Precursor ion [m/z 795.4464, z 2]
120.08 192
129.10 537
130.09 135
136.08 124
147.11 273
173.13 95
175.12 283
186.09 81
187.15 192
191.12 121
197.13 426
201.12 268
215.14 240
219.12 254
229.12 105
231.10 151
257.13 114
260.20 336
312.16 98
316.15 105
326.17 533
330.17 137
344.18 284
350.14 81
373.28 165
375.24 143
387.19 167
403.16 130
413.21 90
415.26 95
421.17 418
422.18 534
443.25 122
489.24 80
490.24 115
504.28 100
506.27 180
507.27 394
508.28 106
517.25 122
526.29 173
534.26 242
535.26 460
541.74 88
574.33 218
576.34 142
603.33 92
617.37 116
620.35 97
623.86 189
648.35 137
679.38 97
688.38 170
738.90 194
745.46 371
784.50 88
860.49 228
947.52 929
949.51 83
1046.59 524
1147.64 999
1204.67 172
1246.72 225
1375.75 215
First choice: LTEVTVSDKLESLR (0.99)
Mods: none | Matched intensity: 55% | Cleavages seen: 12 of 13 | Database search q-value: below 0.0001 | Protein: Aminopeptidase P1 (APP1, F4JQH3) | Position in protein: 382-395 | Protein's organism: Arabidopsis thaliana | Residues the ladder does not order: S12-L13
Peak labels:
int(VT-CO): 173.13
y1: 175.12
a2: 187.15
b2-H2O: 197.13
int(VT): 201.12
b2: 215.14
int(EV): 229.12
int(TE): 231.10
int(TEV-H2O): 312.16
b3-H2O: 326.17
int(TEV): 330.17
b3: 344.18
y3: 375.24
a4: 415.26
b4: 443.25
y4: 504.28
b5-H2O: 526.29
y10++: 574.33
y5: 617.37
y11++: 623.86
y12-H2O++: 679.38
y12++: 688.38
y13++: 738.90
y6: 745.46
y7: 860.49
y8: 947.52
y9: 1046.59
y10: 1147.64
y11: 1246.72
y12: 1375.75

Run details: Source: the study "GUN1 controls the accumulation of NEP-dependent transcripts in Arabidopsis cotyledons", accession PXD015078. Material from Arabidopsis thaliana was analysed. Proteins were proteolysed with trypsin. Spectra from Q Exactive.